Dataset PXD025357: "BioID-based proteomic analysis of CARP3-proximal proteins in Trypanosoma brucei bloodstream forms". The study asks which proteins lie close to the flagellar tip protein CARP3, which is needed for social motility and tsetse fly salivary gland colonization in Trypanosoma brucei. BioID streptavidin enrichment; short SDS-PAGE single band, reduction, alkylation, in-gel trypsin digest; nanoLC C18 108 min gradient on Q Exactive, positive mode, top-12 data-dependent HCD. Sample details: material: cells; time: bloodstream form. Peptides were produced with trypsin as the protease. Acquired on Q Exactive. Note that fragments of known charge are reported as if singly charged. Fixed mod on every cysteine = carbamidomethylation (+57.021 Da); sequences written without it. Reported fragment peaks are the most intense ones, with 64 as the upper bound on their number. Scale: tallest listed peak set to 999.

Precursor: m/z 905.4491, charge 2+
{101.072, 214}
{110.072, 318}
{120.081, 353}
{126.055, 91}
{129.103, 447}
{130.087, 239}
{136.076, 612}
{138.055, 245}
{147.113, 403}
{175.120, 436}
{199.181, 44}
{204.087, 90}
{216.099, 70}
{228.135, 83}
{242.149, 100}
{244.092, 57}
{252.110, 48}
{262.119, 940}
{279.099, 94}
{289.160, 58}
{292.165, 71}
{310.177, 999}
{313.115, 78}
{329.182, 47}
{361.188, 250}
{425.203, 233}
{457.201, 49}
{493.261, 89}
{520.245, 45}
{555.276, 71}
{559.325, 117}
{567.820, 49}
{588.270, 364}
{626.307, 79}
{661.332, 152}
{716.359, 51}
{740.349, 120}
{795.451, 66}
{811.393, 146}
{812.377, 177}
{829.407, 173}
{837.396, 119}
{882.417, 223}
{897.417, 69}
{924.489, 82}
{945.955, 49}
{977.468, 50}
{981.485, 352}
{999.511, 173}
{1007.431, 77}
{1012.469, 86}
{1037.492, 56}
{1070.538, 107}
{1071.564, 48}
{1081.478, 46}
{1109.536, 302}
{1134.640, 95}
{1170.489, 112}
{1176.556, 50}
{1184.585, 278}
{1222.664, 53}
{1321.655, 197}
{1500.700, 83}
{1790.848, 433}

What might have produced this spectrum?
1. FNVQHNAAVQIYDYK - 99%

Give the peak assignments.
147.11 y1+ | 310.18 y2+ | 425.20 y3+ | 588.27 y4+ | 829.41 y6+ | 999.51 y8+ | 1070.54 y9+ | 1184.59 y10+ | 1321.66 y11+ | 661.33 y11++ | 262.12 b2+ | 361.19 b3+ | 626.31 b5+ | 740.35 b6+ | 811.39 b7+ | 882.42 b8+ | 981.49 b9+ | 1109.54 b10+ | 555.28 b10++ | 1500.70 b13+ | 129.10 y1-H2O+ | 130.09 y1-NH3+ | 292.17 y2-H2O+ | 812.38 y6-NH3+ | 716.36 y12-H2O++ | 228.14 int. VQ | 242.15 int. QI | 252.11 int. HN | 279.10 int. YD | 101.07 imm. Q | 110.07 imm. H | 120.08 imm. F | 136.08 imm. Y

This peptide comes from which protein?
Major vault protein (Tb927.5.4460, Q57Z03), residues 453 to 467.

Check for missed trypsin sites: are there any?
Count: 0.